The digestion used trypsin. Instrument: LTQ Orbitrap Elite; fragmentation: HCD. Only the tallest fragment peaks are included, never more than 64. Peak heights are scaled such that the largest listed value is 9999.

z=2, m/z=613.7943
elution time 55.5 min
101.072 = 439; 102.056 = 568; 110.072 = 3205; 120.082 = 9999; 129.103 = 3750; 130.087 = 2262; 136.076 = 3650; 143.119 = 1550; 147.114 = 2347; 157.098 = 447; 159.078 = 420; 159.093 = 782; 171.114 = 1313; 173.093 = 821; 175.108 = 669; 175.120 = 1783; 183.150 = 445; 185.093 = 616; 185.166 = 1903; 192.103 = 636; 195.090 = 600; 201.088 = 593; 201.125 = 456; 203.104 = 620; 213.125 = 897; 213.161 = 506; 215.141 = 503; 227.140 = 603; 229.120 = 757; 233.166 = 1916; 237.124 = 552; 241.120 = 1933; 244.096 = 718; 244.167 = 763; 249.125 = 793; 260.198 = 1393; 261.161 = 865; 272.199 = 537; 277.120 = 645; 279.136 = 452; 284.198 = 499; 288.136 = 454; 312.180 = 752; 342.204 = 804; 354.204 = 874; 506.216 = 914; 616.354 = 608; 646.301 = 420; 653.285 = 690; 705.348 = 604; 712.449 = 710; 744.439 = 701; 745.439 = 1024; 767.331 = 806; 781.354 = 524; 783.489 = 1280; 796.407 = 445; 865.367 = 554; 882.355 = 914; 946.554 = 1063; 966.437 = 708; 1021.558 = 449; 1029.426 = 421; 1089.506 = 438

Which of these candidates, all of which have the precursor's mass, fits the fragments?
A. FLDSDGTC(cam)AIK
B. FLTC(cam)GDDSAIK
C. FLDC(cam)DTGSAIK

B, namely FLTC(cam)GDDSAIK. In terms of matched b and y ions, the counts are 4 for A, 6 for B and 4 for C.

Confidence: secure
Labelled peaks: [(120.082, "imm(F)"), (129.103, "y1-H2O"), (130.087, "y1-NH3"), (147.114, "y1"), (233.166, "a2"), (260.198, "y2"), (261.161, "b2"), (705.348, "y7"), (865.367, "y8"), (966.437, "y9")]